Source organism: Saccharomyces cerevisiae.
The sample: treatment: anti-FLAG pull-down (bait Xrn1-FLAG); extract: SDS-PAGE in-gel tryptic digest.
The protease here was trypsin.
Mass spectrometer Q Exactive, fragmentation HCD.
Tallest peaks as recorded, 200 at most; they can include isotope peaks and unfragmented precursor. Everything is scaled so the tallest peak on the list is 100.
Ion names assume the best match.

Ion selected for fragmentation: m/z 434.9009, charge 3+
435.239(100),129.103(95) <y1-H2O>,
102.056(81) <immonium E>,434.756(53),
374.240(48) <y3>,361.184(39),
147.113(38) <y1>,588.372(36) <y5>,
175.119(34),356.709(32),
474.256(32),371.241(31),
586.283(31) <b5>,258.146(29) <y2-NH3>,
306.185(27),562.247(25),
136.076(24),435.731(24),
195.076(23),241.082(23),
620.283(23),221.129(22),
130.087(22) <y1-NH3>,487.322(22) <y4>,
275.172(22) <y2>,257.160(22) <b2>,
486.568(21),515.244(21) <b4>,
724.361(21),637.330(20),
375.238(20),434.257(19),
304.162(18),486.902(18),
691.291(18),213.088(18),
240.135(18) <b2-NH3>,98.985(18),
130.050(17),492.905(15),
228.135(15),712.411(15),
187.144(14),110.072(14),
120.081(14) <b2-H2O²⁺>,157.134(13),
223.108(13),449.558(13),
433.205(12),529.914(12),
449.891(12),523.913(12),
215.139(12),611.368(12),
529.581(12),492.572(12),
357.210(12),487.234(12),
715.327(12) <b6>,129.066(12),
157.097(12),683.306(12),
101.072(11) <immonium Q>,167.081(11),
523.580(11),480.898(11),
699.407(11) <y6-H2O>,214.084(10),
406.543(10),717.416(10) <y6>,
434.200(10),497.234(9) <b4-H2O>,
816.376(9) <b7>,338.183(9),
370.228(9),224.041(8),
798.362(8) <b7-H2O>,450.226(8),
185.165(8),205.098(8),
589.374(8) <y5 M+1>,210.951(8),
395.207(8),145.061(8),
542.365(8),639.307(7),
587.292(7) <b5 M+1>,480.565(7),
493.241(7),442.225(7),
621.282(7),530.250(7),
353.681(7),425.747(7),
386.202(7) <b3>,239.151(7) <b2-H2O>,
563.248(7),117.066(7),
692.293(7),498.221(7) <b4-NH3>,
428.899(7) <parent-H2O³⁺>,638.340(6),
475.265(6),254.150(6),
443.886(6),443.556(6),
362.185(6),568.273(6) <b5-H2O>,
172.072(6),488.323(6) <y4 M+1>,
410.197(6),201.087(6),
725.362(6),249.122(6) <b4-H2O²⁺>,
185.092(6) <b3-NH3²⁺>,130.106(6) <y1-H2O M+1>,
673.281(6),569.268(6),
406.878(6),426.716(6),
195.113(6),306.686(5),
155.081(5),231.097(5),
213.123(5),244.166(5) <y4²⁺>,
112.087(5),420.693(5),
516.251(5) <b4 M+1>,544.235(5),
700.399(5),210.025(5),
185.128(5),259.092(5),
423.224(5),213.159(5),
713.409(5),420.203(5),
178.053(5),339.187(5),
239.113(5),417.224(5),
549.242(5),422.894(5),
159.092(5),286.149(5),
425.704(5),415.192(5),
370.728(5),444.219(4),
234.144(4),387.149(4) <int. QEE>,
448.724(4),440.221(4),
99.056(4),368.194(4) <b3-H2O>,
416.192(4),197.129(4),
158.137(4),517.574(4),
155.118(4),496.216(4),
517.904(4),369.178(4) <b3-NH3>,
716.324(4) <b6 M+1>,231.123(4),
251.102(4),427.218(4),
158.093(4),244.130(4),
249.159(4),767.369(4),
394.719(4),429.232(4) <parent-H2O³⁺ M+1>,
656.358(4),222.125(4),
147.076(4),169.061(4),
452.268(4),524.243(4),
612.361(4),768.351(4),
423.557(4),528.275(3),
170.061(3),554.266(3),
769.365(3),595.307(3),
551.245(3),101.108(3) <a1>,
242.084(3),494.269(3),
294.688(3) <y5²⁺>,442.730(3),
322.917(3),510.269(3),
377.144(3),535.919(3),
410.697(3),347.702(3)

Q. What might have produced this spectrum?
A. KQEEAETLVQK, 0.99

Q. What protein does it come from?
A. Ribosome assembly protein RRB1 (RRB1, Q04225), residues 73 to 83.